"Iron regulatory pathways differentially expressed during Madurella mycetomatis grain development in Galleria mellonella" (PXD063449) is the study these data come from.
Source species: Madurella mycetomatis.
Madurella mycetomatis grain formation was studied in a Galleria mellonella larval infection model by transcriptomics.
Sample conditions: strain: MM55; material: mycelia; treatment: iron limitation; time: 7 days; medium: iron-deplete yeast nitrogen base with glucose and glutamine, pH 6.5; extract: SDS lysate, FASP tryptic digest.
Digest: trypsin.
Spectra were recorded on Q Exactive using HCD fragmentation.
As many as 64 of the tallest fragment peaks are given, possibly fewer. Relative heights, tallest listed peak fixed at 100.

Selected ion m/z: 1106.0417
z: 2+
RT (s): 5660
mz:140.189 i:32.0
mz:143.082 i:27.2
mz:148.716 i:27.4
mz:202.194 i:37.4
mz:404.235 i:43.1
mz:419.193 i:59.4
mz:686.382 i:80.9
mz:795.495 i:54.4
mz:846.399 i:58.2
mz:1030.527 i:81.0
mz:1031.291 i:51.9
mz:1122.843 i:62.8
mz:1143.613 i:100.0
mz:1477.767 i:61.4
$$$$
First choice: ASSAAAEFFADIALC(cam)PLEATR - low
Identified fragments: 143.08 internal AA | 419.19 internal AAEF | 686.38 y6 | 846.40 y7 | 1030.53 y9 | 1143.61 y10